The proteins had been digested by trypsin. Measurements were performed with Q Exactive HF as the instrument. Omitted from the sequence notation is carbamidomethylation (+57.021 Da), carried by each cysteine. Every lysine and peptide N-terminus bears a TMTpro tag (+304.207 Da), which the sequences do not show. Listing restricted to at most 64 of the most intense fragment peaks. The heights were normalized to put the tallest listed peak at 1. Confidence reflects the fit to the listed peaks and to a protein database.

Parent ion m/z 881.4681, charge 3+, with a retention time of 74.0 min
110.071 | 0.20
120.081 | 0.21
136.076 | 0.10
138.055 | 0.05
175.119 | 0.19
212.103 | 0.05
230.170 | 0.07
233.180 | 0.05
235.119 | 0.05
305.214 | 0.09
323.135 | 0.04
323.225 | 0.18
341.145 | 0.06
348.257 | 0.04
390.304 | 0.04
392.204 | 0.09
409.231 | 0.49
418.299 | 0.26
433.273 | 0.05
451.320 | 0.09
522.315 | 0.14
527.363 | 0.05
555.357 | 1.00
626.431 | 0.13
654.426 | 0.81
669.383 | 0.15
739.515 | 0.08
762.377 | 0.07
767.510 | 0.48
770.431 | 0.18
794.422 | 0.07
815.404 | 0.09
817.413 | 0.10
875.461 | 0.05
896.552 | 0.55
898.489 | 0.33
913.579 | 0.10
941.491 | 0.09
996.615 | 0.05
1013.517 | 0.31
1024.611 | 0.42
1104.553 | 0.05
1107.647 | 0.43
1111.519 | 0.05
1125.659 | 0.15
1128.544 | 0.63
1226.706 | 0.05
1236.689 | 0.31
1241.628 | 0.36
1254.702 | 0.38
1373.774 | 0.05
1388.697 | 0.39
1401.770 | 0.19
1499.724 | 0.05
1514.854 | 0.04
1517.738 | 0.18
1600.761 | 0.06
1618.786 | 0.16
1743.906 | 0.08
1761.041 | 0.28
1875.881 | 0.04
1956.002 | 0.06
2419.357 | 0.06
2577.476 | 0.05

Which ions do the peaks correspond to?
m/z 175.12: y1 +R
m/z 409.23: y3 +PH
m/z 522.32: y4 +L
m/z 669.38: y5 +F
m/z 770.43: y6 +T
m/z 898.49: y7 +Q
m/z 1013.52: y8 +D
m/z 1128.54: y9 +D
m/z 1241.63: y10 +I
m/z 1388.70: y11 +F
m/z 1517.74: y12 +E
m/z 1618.79: y13 +T
m/z 1875.88: y15 +EQ
m/z 418.30: b1 +I
m/z 555.36: b2 +H
m/z 654.43: b3 +V
m/z 767.51: b4 +I
m/z 896.55: b5 +E
m/z 1024.61: b6 +Q
m/z 1125.66: b7 +T
m/z 1254.70: b8 +E
m/z 1401.77: b9 +F
m/z 1514.85: b10 +I
m/z 392.20: y3-NH3
m/z 1111.52: y9-NH3
m/z 1499.72: y12-H2O
m/z 1107.65: b7-H2O
m/z 1236.69: b8-H2O
m/z 1956.00: b14-H2O
m/z 390.30: a1
m/z 527.36: a2
m/z 626.43: a3
m/z 739.52: a4
m/z 996.62: a6
m/z 1226.71: a8
m/z 1373.77: a9
m/z 875.46: parent-H2O^3+
m/z 235.12: internal-PH
m/z 110.07: immonium H
m/z 120.08: immonium F
m/z 305.21: whole tag

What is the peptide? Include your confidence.
IHVIEQTEFIDDQTFLPHR, probability 99%

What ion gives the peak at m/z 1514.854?
Identity of m/z 1514.854: b10 - the first 10 residues (IHVIEQTEFI), charge 1+.

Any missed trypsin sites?
The peptide contains none.